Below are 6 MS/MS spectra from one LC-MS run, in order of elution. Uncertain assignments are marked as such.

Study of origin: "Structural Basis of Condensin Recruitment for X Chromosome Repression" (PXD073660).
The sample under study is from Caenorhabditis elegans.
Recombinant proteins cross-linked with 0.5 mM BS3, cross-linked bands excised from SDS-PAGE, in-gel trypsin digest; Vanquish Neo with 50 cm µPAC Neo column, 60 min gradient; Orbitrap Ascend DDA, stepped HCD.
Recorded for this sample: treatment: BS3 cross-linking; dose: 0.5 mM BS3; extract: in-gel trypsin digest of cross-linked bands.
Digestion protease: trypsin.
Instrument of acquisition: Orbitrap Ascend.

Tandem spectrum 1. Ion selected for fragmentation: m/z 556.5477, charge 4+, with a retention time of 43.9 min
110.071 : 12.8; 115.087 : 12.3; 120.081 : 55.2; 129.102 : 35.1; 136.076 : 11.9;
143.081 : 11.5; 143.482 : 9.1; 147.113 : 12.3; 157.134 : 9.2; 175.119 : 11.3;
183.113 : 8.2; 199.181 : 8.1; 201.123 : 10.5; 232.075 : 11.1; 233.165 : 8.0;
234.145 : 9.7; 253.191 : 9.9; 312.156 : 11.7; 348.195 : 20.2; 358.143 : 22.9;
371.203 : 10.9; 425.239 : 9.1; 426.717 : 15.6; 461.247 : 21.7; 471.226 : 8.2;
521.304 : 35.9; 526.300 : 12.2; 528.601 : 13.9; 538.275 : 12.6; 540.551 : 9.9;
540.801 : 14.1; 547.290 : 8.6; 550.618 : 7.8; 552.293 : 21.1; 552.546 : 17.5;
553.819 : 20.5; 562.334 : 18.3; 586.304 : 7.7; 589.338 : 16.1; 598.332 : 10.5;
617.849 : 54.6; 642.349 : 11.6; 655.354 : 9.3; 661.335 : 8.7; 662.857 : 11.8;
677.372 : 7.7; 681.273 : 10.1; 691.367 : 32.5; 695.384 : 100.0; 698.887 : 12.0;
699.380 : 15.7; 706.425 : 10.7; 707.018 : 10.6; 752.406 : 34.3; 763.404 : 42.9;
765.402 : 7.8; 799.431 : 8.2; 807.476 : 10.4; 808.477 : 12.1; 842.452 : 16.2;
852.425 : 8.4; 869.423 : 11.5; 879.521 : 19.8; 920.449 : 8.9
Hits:
1. KLALTASH[+57.0215]INQM[+15.9949]FPNIHSK, uncertain, 55%
Neutral mass: 2222.162 Da
Fragment assignments: y1+ 147.113 | y2+ 234.145 | y3+ 371.203 | y5+ 598.332 | y6+ 695.384 | y6++ 348.195 | y7+ 842.452 | y17+++ 661.335 | b10++ 553.819 | b11++ 617.849 | b12++ 691.367 | b12+++ 461.247 | y1-H2O+ 129.102 | y6-H2O+ 677.372 | p-CH4SO++++ 540.551 | p-NH3++++ 552.293 | immonium H 110.071 | immonium F 120.081 | p-CH4SO++++ isotope 540.801 | p-NH3++++ isotope 552.546

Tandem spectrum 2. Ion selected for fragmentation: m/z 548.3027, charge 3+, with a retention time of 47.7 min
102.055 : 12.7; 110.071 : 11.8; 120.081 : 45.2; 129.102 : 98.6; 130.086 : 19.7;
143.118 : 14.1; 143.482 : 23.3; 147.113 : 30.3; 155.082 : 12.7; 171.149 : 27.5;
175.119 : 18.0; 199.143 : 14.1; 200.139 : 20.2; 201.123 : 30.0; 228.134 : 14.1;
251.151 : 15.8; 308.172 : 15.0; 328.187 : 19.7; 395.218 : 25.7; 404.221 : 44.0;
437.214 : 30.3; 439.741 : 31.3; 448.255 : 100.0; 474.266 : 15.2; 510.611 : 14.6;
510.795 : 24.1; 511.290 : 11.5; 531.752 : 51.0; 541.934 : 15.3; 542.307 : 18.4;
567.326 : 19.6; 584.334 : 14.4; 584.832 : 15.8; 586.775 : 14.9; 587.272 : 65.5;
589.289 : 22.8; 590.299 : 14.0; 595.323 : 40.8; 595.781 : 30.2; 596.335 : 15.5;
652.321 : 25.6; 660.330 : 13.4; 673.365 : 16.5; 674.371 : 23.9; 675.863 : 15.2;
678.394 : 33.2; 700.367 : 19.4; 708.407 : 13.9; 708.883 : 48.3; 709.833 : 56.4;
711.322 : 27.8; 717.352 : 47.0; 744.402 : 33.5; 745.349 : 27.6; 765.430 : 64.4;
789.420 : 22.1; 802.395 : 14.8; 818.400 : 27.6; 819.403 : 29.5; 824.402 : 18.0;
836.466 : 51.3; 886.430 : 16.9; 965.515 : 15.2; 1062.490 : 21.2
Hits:
1. [+57.0215]-LHELKEAGLFPGFK, uncertain, 45%
2. LH[+57.0215]ELKEAGLFPGFK, outside chance, 20%
Same sequence; the site is what is uncertain.
Neutral mass: 1641.886 Da
Fragment assignments under the best match: y1+ 147.113 | y4+ 448.255 | y5+ 595.323 | y6+ 708.407 | y7+ 765.430 | y8+ 836.466 | y9+ 965.515 | b2+ 308.172 | b3+ 437.214 | b5+ 678.394 | b6++ 404.221 | b7++ 439.741 | y1-H2O+ 129.102 | y1-NH3+ 130.086 | b6-H2O+ 789.420 | b6-H2O++ 395.218 | a1+ 143.118 | immonium E 102.055 | immonium H 110.071 | immonium F 120.081

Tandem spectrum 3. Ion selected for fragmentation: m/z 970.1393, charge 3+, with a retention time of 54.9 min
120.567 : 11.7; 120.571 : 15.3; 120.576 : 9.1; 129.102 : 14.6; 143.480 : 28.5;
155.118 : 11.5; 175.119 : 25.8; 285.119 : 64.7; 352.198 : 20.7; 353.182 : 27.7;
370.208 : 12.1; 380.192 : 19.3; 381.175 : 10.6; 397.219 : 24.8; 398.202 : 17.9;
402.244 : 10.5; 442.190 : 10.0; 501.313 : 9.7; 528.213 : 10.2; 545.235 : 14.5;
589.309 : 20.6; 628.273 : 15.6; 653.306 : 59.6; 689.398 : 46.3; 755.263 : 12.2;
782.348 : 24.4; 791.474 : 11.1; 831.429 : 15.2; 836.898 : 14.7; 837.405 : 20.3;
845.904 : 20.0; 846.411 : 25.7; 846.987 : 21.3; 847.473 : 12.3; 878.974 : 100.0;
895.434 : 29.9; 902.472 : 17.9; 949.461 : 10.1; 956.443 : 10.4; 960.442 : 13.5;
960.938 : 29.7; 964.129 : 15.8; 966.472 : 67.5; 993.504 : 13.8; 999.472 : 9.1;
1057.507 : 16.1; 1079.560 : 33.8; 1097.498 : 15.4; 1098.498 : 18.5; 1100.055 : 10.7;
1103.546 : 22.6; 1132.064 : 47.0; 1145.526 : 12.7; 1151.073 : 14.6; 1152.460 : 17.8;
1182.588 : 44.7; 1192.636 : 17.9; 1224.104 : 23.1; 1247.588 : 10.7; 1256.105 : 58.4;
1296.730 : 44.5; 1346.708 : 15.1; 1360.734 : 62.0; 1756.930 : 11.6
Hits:
1. T[+27.9949]NGIMTGGYNDPGNKPALIALEPM[+15.9949]YAR, uncertain, 55%
2. [+27.9949]-TNGIMTGGYNDPGNKPALIALEPM[+15.9949]YAR, outside chance, 20%
Same sequence; the site is what is uncertain.
Neutral mass: 2907.396 Da
Fragment assignments under the best match: y1+ 175.119 | y5+ 653.306 | y6+ 782.348 | y7+ 895.434 | y8+ 966.472 | y9+ 1079.560 | y10+ 1192.636 | y12+ 1360.734 | y16+ 1756.930 | y16++ 878.974 | y18++ 993.504 | y20++ 1103.546 | y21++ 1132.064 | y22++ 1182.588 | b5+ 545.235 | b11+ 1152.460 | y5-CH4SO+ 589.309 | y7-CH4SO+ 831.429 | y8-CH4SO+ 902.472 | y12-CH4SO+ 1296.730 | y21-CH4SO++ 1100.055 | b5-NH3+ 528.213 | b6-H2O+ 628.273 | p-H2O+++ 964.129 | int PGNK 397.219

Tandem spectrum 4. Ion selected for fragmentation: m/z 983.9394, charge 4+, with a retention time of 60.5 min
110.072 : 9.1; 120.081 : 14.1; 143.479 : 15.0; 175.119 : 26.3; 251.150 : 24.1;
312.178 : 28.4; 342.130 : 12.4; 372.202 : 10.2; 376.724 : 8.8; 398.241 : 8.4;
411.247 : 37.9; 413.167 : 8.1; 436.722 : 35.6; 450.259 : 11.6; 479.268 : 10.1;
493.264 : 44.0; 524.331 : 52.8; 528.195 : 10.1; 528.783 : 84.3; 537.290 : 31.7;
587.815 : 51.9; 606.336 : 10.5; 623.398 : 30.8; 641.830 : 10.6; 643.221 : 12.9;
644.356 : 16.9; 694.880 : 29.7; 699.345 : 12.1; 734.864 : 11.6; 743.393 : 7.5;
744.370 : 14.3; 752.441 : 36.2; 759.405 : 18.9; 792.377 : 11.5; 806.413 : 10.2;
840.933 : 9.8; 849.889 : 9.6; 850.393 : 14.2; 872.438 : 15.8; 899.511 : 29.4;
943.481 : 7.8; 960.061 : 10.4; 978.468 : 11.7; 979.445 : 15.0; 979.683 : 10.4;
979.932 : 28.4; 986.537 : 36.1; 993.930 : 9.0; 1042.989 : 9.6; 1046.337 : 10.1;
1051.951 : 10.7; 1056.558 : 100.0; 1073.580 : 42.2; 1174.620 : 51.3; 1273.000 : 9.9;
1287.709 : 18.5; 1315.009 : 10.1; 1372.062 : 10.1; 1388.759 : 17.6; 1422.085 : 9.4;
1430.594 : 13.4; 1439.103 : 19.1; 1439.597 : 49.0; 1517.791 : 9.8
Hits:
1. LHQNLHELAPEDADDC[+57.0215]QDC[+47.9847]YETLTSSFEVIVHR, probable, 85%
Modifications: carbamidomethylation on C16 and trioxidation on C19; Theoretical neutral mass: 3931.7265 Da; Share of listed intensity explained: 91%; Cleavages seen: 26 of 32; Neutral mass: 3931.728 Da
Fragment assignments: y1+ 175.119 | y2+ 312.178 | y3+ 411.247 | y4+ 524.331 | y5+ 623.398 | y6+ 752.441 | y6++ 376.724 | y7+ 899.511 | y7++ 450.259 | y8+ 986.537 | y9+ 1073.580 | y9++ 537.290 | y10+ 1174.620 | y10++ 587.815 | y11+ 1287.709 | y11++ 644.356 | y12+ 1388.759 | y12++ 694.880 | y13+ 1517.791 | y13++ 759.405 | y14++ 840.933 | y24++ 1439.103 | b2+ 251.150 | b5+ 606.336 | b6+ 743.393 | b6++ 372.202 | b7+ 872.438 | b7++ 436.722 | b8++ 493.264 | b9+ 1056.558 | b9++ 528.783 | b11++ 641.830 | b12++ 699.345 | b13++ 734.864 | b14++ 792.377 | b15++ 849.889 | b17++ 993.930 | b21++ 1273.000 | b24++ 1430.594 | b22-NH3++ 1315.009 | b24-NH3++ 1422.085 | p-H2O++++ 979.445 | p-NH3++++ 979.683 | int PED 342.130 | int APED 413.167 | int PEDAD 528.195 | int PEDADD 643.221 | immonium H 110.072 | immonium F 120.081 | b15++ isotope 850.393 | p-NH3++++ isotope 979.932 | y24++ isotope 1439.597

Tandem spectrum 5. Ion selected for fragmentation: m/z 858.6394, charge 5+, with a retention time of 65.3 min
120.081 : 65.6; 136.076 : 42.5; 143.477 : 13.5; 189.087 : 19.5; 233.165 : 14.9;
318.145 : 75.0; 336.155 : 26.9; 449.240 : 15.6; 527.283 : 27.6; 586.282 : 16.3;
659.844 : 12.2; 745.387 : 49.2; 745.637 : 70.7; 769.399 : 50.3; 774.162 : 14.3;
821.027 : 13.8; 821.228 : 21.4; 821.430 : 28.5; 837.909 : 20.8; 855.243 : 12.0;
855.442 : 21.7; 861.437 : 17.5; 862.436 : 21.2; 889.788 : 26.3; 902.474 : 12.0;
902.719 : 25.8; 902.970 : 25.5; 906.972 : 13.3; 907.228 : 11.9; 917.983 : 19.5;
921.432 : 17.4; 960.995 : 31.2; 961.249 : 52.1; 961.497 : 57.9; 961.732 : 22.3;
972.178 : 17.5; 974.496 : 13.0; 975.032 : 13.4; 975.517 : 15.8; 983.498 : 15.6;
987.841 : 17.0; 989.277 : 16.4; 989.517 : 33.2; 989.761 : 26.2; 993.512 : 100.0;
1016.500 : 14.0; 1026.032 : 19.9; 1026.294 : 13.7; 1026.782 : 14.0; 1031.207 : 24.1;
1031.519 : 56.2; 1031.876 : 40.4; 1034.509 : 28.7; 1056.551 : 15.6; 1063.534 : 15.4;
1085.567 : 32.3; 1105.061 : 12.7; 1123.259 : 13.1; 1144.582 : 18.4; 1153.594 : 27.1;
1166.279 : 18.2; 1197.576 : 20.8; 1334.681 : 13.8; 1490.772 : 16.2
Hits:
1. STFLSEQQLYLPTLGIEN[+0.9840]KPHVAFEMGLLGNSGM[+15.9949]FFKK, favoured, 65%
2. STFLSEQQLYLPTLGIENKPHVAFEMGLLGNSGM[+15.9949]FFKK as its M+1 isotope, outside chance, 5%
3. STFLSEQQLYLPTLGIEN[+0.9840]KPHVAFEM[+15.9949]GLLGNSGMFFKK, outside chance, 5%
Neutral mass: 4288.161 Da
Fragment assignments under the best match: y8+ 974.496 | y10+ 1144.582 | y15++ 861.437 | y19++ 1063.534 | y24++ 1334.681 | y26+++ 961.497 | y28+++ 1031.519 | y31+++ 1166.279 | y36^5 821.027 | b2+ 189.087 | b3+ 336.155 | b4+ 449.240 | b8+ 921.432 | b9+ 1034.509 | b10+ 1197.576 | b3-H2O+ 318.145 | b9-H2O+ 1016.500 | b13-H2O+ 1490.772 | p-NH3^5 855.243 | immonium F 120.081 | immonium Y 136.076 | y36^5 isotope 821.228 | y36^5 2nd isotope 821.430 | p-NH3^5 isotope 855.442

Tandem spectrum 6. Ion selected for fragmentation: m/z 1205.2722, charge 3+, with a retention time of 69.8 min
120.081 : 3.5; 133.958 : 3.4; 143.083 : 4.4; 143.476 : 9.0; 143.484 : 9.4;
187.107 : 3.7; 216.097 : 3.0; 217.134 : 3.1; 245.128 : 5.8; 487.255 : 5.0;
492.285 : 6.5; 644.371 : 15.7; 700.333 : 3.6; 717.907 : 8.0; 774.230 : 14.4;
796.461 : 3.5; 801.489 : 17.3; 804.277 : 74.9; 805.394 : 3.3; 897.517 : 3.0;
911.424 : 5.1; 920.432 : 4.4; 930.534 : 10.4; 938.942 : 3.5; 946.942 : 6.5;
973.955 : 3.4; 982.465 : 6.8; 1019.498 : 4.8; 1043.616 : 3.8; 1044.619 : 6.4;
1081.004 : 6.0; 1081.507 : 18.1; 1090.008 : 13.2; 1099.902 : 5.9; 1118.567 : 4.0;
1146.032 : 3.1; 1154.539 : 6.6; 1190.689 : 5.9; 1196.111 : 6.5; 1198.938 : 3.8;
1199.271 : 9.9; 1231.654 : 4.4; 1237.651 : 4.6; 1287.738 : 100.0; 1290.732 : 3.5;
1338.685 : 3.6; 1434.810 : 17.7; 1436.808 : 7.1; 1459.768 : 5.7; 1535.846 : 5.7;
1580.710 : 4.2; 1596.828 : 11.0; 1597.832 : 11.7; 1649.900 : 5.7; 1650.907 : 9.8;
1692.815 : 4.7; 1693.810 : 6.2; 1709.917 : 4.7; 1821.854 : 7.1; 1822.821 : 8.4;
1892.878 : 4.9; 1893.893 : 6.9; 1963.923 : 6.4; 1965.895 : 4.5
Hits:
1. DVANC[+57.0215]LFTALSHSYLEAANTFPFIEPLVTLMK as its M+1 isotope, probable, 90%
Modifications: carbamidomethylation on C5; Theoretical neutral mass: 3611.8044 Da; Share of listed intensity explained: 61%; Cleavages seen: 12 of 31; Neutral mass: 3612.795 Da (M+1 peak)
Fragment assignments: y4+ 492.285 | y7+ 801.489 | y8+ 930.534 | y9+ 1043.616 | y10+ 1190.689 | y11+ 1287.738 | y11++ 644.371 | y12+ 1434.810 | y12++ 717.907 | y13+ 1535.846 | y14+ 1649.900 | b15+ 1692.815 | b16+ 1821.854 | b16++ 911.424 | b17+ 1892.878 | b17++ 946.942 | b18+ 1963.923 | b18++ 982.465 | b20++ 1090.008 | b18-NH3++ 973.955 | b20-H2O++ 1081.004 | b20-NH3++ 1081.507 | b21-H2O++ 1154.539 | a2+ 187.107 | p-H2O+++ 1198.938 | p-NH3+++ 1199.271 | int AA 143.083 | int NT 216.097 | int FP-CO 217.134 | int FP 245.128 | int PFIE 487.255 | immonium F 120.081 | y9+ isotope 1044.619 | y14+ isotope 1650.907 | b15+ isotope 1693.810 | b17+ isotope 1893.893